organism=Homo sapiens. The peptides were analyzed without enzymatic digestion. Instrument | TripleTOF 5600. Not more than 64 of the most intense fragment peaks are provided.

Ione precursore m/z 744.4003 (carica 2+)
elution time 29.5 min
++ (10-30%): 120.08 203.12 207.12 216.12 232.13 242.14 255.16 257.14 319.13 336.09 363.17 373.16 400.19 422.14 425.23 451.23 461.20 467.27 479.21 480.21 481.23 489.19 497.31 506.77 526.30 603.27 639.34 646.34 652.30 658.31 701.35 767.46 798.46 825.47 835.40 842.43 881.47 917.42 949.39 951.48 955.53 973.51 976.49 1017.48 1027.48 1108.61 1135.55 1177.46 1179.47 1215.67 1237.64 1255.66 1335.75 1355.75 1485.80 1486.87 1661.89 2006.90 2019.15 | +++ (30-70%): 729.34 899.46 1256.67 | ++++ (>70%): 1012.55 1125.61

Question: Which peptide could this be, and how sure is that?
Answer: DVGSNKGAIIGLMVGG
Est. probability: 99%

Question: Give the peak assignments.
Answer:
- 232.13: y3
- 363.17: y4
- 506.77: b11++
- 658.31: b7
- 701.35: a8
- 729.34: b8
- 842.43: b9
- 955.53: b10
- 1012.55: b11
- 1108.61: b12-NH3
- 1125.61: b12
- 1256.67: b13
- 1355.75: b14